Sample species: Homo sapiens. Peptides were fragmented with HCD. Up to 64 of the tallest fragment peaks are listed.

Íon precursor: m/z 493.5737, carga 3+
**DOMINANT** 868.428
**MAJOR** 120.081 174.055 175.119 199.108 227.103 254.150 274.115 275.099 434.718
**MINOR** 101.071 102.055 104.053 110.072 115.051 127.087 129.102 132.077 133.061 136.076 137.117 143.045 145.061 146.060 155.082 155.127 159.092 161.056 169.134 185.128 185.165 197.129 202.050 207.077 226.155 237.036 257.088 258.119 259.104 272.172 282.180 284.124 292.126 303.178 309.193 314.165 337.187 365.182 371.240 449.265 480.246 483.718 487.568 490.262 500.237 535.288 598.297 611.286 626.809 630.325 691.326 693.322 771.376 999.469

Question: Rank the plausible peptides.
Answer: PEGPVMPGSHSVER (very strong)

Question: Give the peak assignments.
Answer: [(175.119, "y1"), (490.262, "y4"), (314.165, "y5^2"), (771.376, "y7"), (868.428, "y8"), (434.718, "y8^2"), (999.469, "y9"), (500.237, "y9^2"), (598.297, "y11^2"), (626.809, "y12^2"), (691.326, "y13^2"), (227.103, "b2"), (284.124, "b3"), (480.246, "b5"), (611.286, "b6"), (199.108, "a2"), (487.568, "precursor-H2O^3"), (127.087, "internal-GP-CO"), (145.061, "internal-GS"), (155.082, "internal-GP"), (169.134, "internal-PV-CO"), (197.129, "internal-PV"), (254.150, "internal-GPV"), (102.055, "imm E"), (104.053, "imm M"), (110.072, "imm H")]

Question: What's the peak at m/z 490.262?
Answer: The ion y4 accounts for m/z 490.262: the last 4 residues (SVER), charge 1+.

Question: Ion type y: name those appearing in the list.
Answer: y1, y4, y5, y7, y8, y9, y11, y12 and y13.